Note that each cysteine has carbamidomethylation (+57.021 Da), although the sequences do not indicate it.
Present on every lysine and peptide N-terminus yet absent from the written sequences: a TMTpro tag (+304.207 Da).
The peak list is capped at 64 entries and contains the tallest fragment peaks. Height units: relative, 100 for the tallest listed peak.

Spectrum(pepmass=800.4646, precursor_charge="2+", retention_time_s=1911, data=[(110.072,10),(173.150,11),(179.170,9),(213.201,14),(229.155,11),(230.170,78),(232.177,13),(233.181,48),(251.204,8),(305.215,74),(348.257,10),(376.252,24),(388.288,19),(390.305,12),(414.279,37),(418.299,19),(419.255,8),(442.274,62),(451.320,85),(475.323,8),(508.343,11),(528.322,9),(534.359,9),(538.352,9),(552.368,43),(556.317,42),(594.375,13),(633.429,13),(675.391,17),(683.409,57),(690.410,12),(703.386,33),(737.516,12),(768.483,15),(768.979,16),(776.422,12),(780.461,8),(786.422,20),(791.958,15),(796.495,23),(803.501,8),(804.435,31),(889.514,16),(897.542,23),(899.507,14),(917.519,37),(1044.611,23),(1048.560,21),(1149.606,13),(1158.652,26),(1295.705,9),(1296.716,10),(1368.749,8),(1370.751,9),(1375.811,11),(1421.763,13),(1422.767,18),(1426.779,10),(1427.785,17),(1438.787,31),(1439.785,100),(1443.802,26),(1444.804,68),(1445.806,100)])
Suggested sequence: HNFTIMTK
Probability: 99%
Molecular formula: C60[13C]14H120N14[15N]4O18S
Error: +2.9 ppm
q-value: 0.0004
Protein match: Calcium-binding protein 39 (CAB39, Q9Y376)
Protein's organism: Homo sapiens
Observed mass: 1598.915 Da
Ions assigned:
  451.320 y(1)
  305.215 intact tag
  442.274 b(1)
  683.409 y(3)
  552.368 y(2)
  556.317 b(2)
  414.279 a(1)
  917.519 b(5)
  703.386 b(3)
  804.435 b(4)
  1158.652 y(7)
  1044.611 y(6)
  897.542 y(5)
  796.495 y(4)
  1048.560 b(6)
  786.422 b(4)-H2O
  675.391 a(3)
  791.958 precursor-NH3(2+)
  899.507 b(5)-H2O
  1149.606 b(7)
  110.072 H immonium
  534.359 y(2)-H2O
  528.322 a(2)

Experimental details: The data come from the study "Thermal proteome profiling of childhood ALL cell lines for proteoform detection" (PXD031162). The sample analysed here came from Homo sapiens. The digesting enzyme was trypsin. Mass spectrometer Q Exactive HF, fragmentation HCD.